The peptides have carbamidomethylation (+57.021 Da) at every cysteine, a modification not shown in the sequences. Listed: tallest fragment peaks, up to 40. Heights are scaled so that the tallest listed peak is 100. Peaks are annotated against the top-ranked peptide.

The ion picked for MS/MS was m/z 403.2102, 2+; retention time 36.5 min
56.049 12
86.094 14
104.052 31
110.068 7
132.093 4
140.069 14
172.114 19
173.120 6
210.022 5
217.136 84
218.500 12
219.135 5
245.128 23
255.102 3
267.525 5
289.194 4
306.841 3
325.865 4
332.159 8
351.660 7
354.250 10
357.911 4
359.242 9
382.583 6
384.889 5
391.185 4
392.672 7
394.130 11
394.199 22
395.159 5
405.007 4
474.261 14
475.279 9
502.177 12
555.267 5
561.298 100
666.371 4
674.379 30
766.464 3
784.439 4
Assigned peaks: 359.242 [y3 +ALR]; 474.261 [y4 +D]; 561.298 [y5 +S]; 674.379 [y6 +L]; 245.128 [b2 +ML]; 332.159 [b3 +S]; 217.136 [a2]; 394.199 [parent-H2O++]; 86.094 [Imm-L/I]; 104.052 [Imm-M]
Call: MLSDALR
Posterior probability: 85%
Close rivals: anything else (prob. 15%)
Mods: none
Calculated monoisotopic mass: 804.4164 Da
Error: -13.1 ppm
Intensity explained: 62%
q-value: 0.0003
Source protein: DUF4013 domain-containing protein (HFX_2875, I3R8I5)
Location: 1-7
Species: Haloferax mediterranei

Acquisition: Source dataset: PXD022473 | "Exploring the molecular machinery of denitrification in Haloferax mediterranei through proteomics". Organism(s): Haloferax mediterranei ATCC 33500. Protease used: trypsin. Note that fragmentation was by CID.